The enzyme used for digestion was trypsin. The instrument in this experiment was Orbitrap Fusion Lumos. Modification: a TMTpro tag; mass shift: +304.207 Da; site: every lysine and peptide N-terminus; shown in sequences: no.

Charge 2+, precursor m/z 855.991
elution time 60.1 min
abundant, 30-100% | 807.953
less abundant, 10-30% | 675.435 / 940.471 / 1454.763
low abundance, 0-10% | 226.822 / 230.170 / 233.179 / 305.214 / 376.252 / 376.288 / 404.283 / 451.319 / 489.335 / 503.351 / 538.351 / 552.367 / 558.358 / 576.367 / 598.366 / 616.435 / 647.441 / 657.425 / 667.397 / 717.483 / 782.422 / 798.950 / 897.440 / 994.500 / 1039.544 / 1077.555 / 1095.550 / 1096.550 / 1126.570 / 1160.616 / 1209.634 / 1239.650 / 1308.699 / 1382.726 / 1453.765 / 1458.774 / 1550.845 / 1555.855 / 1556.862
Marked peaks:
- 305.214: whole tag
- 376.288: a1
- 404.283: b1
- 451.319: y1
- 503.351: b2
- 552.367: y2
- 616.435: b3
- 667.397: y3
- 717.483: b4
- 782.422: y4
- 897.440: y5
- 994.500: y6
- 1095.550: y7
Proposed peptide: VVLTPN[+0.9840]DDTK 0.98
Mods: deamidation on N6; Chemical formula: C63[13C]14H129N13[15N]4O25; Calculated mass: 1709.9697 Da; Explained intensity: 20%; Bonds covered: 9 of 9; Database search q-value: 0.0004; Organism: Bdellovibrio bacteriovorus; Observed mass: 1709.967 Da